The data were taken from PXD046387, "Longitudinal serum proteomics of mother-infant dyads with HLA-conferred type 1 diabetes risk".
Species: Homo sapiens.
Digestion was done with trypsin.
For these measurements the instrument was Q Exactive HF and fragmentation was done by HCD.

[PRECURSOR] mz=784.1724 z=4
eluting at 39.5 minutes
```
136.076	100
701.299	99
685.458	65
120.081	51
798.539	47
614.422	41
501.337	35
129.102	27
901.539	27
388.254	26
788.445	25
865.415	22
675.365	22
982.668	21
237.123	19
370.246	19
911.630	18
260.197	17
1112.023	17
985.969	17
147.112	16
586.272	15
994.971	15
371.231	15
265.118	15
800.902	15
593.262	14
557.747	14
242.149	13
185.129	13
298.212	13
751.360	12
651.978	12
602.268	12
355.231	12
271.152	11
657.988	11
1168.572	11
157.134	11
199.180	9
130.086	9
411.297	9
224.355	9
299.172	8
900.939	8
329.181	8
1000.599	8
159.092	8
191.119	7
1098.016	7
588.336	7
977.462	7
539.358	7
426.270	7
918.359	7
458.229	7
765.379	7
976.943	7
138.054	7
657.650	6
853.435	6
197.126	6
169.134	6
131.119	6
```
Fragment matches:
y1 147.112
y2 260.197
y3 388.254
y4 501.337
y5 614.422
y6 685.458
y7 798.539
y8 911.630
y9 982.668
b2 271.152
b4 586.272
b5 701.299
b12^2 751.360
b13^2 800.902
b14^2 865.415
b15^2 900.939
b17^2 994.971
b19^2 1112.023
b20^2 1168.572
y1-H2O 129.102
y1-NH3 130.086
y3-H2O 370.246
y3-NH3 371.231
b17-H2O^2 985.969
internal AL-CO 157.134
internal AL 185.129
internal QL 242.149
internal ALL 298.212
internal LLQ 355.231
internal LLAL 411.297
internal ALLQ 426.270
immonium Y 136.076
immonium W 159.092
Matches:
  NRWEDPGKQLYNVEATSYALLALLQLK: 0.99
Elemental formula: C143H225N37O42
Calculated mass: 3132.6608 Da
Mass error: -0.1 ppm
Backbone bonds with an ion: 17 of 26
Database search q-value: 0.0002
From protein: Complement C3 (C3, P01024)
Measured neutral mass: 3132.660 Da
Order taken from the database: N1-R2, W3-E4, P6-N12, T16-S17